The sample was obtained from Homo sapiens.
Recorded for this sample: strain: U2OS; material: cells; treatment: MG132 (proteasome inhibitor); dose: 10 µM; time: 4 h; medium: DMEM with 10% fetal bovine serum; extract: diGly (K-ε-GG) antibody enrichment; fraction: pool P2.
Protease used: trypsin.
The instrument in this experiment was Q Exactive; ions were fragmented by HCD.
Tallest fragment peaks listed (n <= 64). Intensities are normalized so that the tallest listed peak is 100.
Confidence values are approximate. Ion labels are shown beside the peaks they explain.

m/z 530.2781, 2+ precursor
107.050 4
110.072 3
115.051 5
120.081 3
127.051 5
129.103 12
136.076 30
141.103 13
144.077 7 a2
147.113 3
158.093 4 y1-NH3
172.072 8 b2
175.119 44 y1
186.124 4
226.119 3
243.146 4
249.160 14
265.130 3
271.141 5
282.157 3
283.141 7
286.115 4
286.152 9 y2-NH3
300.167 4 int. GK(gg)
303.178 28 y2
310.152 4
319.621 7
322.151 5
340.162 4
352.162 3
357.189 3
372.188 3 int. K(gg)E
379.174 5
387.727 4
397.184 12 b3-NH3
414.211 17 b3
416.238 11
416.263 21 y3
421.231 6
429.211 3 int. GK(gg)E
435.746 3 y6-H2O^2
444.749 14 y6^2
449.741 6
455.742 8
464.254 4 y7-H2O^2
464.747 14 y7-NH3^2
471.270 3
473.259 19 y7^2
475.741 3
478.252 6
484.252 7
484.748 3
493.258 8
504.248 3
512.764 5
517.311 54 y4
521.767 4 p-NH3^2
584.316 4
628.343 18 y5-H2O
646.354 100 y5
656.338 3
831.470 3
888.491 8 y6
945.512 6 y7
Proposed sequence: NGK(gg)ETLQR - fairly confident, 90%
Modifications: a diglycine remnant of ubiquitin on K3
Elemental formula: C42H74N16O16
Monoisotopic mass: 1058.5469 Da
Error: -4.9 ppm
Explained intensity: 63%
Bonds covered: 7 of 7
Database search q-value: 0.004
Cleavage: one end was not made by the enzyme